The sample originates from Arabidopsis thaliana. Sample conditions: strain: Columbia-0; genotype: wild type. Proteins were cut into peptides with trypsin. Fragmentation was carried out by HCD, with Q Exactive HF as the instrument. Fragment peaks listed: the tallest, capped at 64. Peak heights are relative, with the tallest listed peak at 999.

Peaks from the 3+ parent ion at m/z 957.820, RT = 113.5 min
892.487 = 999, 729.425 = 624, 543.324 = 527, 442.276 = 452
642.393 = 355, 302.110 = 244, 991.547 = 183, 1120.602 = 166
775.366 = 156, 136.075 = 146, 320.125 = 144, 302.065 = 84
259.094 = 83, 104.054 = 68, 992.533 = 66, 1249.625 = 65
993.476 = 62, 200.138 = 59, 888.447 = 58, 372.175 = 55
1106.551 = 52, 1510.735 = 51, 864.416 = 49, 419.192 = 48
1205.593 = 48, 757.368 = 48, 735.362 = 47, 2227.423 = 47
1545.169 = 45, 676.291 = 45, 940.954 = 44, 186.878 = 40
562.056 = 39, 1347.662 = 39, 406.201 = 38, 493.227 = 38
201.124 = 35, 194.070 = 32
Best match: TSMVEQVLSNKEYLEEVYSVTPLGR
Probability correct: 0.99
Lower-ranked matches: -
PTMs: none | Formula: C126H203N31O43S | Calculated monoisotopic mass: 2870.4372 Da | Intensity explained: 80% | Order not shown by the fragments: T1-M3, E5-Q6, S9-L14, P22-R25
Fragment matches: 442.28 (y4), 543.32 (y5), 642.39 (y6), 729.43 (y7), 892.49 (y8), 991.55 (y9), 1120.60 (y10), 1249.63 (y11), 320.13 (b3), 419.19 (b4), 676.29 (b6), 775.37 (b7), 888.45 (b8), 940.95 (b16(2+)), 757.37 (b7-18), 201.12 (int(LS)), 259.09 (int(EE)), 372.18 (int(LEE)), 104.05 (Imm-M), 136.08 (Imm-Y)